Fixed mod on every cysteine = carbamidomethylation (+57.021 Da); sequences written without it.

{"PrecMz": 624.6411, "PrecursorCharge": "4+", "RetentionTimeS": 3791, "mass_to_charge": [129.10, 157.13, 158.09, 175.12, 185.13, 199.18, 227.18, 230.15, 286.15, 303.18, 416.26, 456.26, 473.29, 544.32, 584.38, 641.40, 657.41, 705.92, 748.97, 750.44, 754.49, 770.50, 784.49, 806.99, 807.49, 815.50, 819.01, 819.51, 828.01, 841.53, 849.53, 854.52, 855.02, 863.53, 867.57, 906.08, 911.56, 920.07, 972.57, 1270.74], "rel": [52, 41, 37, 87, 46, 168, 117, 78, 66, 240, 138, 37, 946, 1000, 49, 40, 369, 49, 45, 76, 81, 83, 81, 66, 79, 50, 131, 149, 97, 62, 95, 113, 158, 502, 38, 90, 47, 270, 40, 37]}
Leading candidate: LITKQGILLVRFNASALLAGLGAR [almost certain, 99%]
Precursor error: +9.7 ppm; Matched intensity: 89%; Backbone bonds with an ion: 15 of 23; Protein: Probable N-acetyltransferase 16 (NAT16, Q8N8M0); Location: 175-198
Ion assignments: 175.12 = y(1) | 303.18 = y(3) | 416.26 = y(4) | 473.29 = y(5) | 544.32 = y(6) | 657.41 = y(7) | 770.50 = y(8) | 841.53 = y(9) | 227.18 = b(2) | 584.38 = b(5) | 641.40 = b(6) | 754.49 = b(7) | 867.57 = b(8) | 748.97 = b(13) 2+ | 784.49 = b(14) 2+ | 828.01 = b(15) 2+ | 863.53 = b(16) 2+ | 920.07 = b(17) 2+ | 158.09 = y(1)-NH3 | 286.15 = y(3)-NH3 | 456.26 = y(5)-NH3 | 819.01 = b(15)-H2O 2+ | 854.52 = b(16)-H2O 2+ | 855.02 = b(16)-NH3 2+ | 911.56 = b(17)-NH3 2+ | 199.18 = a(2) | 157.13 = int. AL-CO | 185.13 = int. AL | 230.15 = int. TK | 819.51 = b(15)-H2O 2+ 13C

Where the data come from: The sample was sourced from Homo sapiens. Digestion was done with trypsin. Fragmented by HCD.